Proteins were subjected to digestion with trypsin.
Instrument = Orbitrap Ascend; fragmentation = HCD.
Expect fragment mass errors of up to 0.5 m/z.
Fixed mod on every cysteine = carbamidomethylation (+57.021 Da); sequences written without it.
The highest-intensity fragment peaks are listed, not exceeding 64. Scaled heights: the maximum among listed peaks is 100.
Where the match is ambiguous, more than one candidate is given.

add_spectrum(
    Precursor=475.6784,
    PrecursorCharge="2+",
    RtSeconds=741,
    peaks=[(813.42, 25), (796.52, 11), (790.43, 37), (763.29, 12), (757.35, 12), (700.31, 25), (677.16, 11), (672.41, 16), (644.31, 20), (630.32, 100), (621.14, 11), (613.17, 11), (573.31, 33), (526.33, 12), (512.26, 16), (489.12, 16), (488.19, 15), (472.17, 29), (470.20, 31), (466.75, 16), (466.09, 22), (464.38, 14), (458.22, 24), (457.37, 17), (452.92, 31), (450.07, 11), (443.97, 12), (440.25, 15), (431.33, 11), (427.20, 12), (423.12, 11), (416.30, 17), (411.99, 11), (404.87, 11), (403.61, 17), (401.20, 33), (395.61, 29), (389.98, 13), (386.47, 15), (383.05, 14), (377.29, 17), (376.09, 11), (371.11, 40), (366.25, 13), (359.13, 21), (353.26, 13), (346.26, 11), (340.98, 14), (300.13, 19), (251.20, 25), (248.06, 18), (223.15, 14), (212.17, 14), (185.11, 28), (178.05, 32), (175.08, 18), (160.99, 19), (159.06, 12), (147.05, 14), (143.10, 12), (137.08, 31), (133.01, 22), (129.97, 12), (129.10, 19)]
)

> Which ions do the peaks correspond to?
185.11 (y1) | 300.13 (y2) | 371.11 (y3) | 470.20 (y4) | 630.32 (y5) | 790.43 (y6) | 395.61 (y6++) | 133.01 (a1) | 466.75 (prec-H2O++)

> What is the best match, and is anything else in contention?
CCCVADR[Label:13C(6)15N(4)] [99%]